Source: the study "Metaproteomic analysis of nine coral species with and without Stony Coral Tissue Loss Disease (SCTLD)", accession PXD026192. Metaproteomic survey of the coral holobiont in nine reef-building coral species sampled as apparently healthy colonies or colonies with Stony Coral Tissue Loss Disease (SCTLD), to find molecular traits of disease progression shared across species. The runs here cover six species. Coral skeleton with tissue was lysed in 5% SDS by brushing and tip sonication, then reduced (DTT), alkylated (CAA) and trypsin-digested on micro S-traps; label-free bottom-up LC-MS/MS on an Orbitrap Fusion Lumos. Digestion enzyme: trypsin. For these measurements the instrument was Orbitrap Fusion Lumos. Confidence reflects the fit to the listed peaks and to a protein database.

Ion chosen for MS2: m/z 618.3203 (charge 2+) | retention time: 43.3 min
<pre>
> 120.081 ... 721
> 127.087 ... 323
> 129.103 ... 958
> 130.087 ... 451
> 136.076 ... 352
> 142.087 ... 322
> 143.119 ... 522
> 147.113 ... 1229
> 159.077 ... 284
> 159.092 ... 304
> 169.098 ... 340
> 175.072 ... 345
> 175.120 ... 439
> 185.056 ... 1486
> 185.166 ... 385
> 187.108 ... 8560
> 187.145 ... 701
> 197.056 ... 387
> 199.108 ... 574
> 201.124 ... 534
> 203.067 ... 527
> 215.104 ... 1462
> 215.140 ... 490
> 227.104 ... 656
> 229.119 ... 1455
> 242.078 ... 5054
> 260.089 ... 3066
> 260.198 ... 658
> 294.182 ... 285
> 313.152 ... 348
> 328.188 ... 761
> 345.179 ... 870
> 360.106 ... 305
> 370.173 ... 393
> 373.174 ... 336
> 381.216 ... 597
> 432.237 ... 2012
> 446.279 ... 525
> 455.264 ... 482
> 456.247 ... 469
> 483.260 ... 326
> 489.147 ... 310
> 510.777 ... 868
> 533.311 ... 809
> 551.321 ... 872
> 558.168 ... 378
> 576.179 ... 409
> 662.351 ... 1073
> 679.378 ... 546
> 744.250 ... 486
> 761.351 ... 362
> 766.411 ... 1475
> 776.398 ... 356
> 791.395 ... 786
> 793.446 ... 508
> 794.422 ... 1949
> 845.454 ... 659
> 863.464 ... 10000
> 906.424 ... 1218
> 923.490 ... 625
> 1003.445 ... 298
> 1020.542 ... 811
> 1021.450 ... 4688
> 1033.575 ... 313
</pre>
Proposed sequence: DSGLPSQGLSFK
ID confidence: 99%
PTMs: none
Theoretical neutral mass: 1234.6194 Da
Precursor error: +5.4 ppm
Matched intensity: 50%
Bonds covered: 9 of 11
Neutral mass: 1234.626 Da
Stretches of unproven order: D1-S2, G8-L9
Peak annotations:
120.081: immonium F
129.103: y1-H2O
130.087: y1-NH3
147.113: y1
175.072: a2
185.056: b2-H2O
201.124: internal LS
203.067: b2
242.078: b3-H2O
260.089: b3
294.182: y2
313.152: internal PSQ
345.179: a4
370.173: internal PSQG
373.174: b4
381.216: y3
432.237: y8(2+)
483.260: internal PSQGL
533.311: y5-H2O
551.321: y5
662.351: y6-NH3
679.378: y6
766.411: y7
845.454: y8-H2O
863.464: y8
1033.575: y10
Likely co-fragmented peptide: DVDDEESWIK, 2+, precursor 618.28. Ions: b2 215.104, y2 260.198, y3 446.279, y6 791.395, y7 906.424, y8 1021.450